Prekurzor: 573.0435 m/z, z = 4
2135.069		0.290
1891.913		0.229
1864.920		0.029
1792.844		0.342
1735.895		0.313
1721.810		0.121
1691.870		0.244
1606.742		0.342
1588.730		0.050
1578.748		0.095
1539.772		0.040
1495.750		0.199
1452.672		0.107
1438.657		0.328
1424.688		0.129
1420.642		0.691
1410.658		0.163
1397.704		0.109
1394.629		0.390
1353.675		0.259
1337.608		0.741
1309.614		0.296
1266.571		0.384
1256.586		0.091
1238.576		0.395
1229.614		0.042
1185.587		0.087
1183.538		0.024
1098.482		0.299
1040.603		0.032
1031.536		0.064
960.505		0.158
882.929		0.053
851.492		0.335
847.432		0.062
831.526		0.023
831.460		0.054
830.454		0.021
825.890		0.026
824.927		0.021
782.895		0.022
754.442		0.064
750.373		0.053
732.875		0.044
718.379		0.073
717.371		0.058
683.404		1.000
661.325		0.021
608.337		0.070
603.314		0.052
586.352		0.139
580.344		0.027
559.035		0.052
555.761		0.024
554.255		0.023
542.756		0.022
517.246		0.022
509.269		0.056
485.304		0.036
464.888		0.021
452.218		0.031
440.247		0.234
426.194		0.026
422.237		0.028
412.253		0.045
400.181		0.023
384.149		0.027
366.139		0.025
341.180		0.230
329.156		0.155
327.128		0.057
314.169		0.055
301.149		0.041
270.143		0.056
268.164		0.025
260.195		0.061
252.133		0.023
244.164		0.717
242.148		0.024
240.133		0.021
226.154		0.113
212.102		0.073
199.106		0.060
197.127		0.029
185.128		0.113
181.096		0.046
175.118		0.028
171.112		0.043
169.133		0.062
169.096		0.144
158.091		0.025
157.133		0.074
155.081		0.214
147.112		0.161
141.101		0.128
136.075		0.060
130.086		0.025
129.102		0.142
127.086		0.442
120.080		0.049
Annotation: none
Proposed peptides: unassigned

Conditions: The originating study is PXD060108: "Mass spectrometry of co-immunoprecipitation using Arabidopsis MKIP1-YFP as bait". The analysed material came from Arabidopsis thaliana. Soluble leaf proteins immunoprecipitated with anti-YFP µMACS beads; TCA precipitation, microwave trypsin digestion, optional Phoenix cleanup; nanoAcquity C18 90-min gradient, Q Exactive DDA top12 HCD; MaxQuant. Sample details: strain: Col-0; extract: anti-YFP co-immunoprecipitate. Proteins were subjected to digestion with trypsin. Recorded on Q Exactive. Where isotope peaks gave a fragment's charge, it was converted to its singly charged m/z.